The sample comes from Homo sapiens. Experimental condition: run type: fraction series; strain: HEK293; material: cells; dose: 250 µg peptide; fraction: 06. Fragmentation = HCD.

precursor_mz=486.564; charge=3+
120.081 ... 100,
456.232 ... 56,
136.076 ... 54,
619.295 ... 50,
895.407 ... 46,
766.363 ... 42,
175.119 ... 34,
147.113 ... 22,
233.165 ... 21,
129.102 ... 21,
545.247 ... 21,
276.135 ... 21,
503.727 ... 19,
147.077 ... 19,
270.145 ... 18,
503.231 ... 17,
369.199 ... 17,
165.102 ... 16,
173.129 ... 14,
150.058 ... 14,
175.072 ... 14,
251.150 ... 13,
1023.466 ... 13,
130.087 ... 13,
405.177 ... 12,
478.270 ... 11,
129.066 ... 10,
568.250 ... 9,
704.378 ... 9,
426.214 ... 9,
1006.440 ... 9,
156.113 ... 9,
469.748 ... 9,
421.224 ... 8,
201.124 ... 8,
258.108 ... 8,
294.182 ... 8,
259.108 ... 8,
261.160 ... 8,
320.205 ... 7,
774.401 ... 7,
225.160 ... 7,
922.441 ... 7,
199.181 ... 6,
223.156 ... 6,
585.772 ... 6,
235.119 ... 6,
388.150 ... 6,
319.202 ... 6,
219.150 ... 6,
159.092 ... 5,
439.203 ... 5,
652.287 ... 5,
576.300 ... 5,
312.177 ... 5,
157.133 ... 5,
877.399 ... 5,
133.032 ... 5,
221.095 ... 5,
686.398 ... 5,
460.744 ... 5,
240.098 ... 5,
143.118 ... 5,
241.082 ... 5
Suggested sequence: SSLFQEFYSGHR (firm)
Mods: none
Molecular formula: C66H92N18O20
Monoisotopic mass: 1456.6735 Da
Organism: Homo sapiens
Measured neutral mass: 1456.670 Da
Residues whose order the peaks leave open: none
Fragment assignments: 120.081 (imm F), 136.076 (imm Y), 147.077 (a2), 173.129 (int SL-CO), 175.072 (b2), 175.119 (y1), 201.124 (int SL), 233.165 (int LF-CO), 240.098 (int QE-H2O), 258.108 (int QE), 261.160 (int LF), 270.145 (b3-H2O), 276.135 (int FQ), 312.177 (y2), 369.199 (y3), 405.177 (int FQE), 439.203 (y4-NH3), 456.232 (y4), 503.231 (y8-H2O++), 503.727 (y8-NH3++), 585.772 (y9++), 619.295 (y5), 766.363 (y6), 877.399 (y7-H2O), 895.407 (y7), 1006.440 (y8-NH3), 1023.466 (y8)